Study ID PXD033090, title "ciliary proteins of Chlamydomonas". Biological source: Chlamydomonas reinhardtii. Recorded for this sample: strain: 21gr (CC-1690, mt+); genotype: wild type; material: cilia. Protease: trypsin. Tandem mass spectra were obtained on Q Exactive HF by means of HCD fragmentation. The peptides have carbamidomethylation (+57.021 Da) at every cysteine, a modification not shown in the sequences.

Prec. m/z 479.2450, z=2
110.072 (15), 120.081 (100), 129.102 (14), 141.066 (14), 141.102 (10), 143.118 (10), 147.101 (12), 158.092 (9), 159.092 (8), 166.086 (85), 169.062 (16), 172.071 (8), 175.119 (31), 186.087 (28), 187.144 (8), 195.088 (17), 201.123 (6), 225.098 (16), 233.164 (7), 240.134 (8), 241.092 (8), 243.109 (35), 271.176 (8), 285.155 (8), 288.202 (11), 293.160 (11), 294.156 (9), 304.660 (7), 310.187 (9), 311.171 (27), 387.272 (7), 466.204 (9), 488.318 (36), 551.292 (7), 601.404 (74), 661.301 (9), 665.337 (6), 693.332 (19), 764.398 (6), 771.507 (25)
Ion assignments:
| m/z | ion |
|---|---|
| 166.086 | y1 |
| 195.088 | b2 |
| 294.156 | b3 |
| 466.204 | b5 |
| 693.332 | b8 |
| 665.337 | a8 |
| 285.155 | int GIGG |
| 110.072 | imm H |
| 120.081 | imm F |
First choice: GHVDGIGGVF
Posterior probability: 99%
Other contenders: none
Modified residues: none
Formula: C43H64N12O13
Monoisotopic mass: 956.4716 Da
Intensity explained: 36%
Bond coverage: 5 of 9
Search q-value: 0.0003
Measured neutral mass: 956.475 Da
Peptide ends: one end was not made by the enzyme
Residues whose order the peaks leave open: G1-H2, D4-G5, I6-G8